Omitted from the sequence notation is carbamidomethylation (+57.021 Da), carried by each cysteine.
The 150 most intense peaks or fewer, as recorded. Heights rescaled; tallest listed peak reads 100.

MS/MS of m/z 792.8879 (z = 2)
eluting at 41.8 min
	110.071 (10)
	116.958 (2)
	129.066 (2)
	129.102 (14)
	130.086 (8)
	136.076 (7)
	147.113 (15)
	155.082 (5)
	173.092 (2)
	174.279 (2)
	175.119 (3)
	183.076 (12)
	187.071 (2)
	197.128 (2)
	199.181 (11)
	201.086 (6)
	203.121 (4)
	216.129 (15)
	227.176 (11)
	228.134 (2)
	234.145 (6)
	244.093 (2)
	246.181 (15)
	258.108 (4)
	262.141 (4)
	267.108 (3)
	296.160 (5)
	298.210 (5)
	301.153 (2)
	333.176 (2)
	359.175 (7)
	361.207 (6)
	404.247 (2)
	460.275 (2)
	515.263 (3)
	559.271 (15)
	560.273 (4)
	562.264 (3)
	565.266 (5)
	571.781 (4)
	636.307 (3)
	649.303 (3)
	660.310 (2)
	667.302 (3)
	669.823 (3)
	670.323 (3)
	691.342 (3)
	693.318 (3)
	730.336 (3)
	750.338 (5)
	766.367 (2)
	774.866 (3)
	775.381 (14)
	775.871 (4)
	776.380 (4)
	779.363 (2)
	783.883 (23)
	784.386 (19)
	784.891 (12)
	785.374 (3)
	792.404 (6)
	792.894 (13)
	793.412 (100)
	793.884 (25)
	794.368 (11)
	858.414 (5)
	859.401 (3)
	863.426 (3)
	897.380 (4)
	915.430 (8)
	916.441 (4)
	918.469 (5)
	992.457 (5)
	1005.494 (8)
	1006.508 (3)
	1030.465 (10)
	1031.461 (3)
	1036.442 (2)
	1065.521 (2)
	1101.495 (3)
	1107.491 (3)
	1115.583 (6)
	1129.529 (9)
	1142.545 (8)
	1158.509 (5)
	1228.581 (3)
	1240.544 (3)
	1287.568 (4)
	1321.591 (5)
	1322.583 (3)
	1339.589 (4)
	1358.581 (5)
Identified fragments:
110.071 immonium H
129.102 y1-H2O
130.086 y1-NH3
147.113 y1
173.092 a2
183.076 b2-H2O
201.086 b2
246.181 y2
296.160 b3-H2O
361.207 y3
460.275 y4
562.264 b5-H2O
571.781 y10(2+)
636.307 y11(2+)
667.302 b6
691.342 y6
766.367 b7
783.883 parent-H2O(2+)
784.386 parent-H2O(2+)+i
784.891 parent-H2O(2+)+2i
918.469 y8
1005.494 y9
1036.442 b9-H2O
1107.491 b10-H2O
1142.545 y10
1321.591 b12-H2O
1322.583 b12-H2O+i
1339.589 b12
ID: [Acetyl]-SALEHSVQCAVDVK
Confidence in the match: fairly high
Monoisotopic mass: 1583.7614 Da | Precursor mass error: -0.1 ppm | Cleavages seen: 11 of 13 | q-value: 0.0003 | Protein: Catalase (Cat, P24270) | Protein positions: 417-430 | Observed mass: 1583.761 Da | Residues the ladder does not order: S1-A2, C9-A10

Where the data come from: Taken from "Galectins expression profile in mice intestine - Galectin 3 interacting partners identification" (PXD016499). The specimen is from Mus musculus. The sample: strain: C57BL/6; material: jejunum enterocytes. The peptides come from proteins digested with trypsin. Ion dissociation was performed by HCD.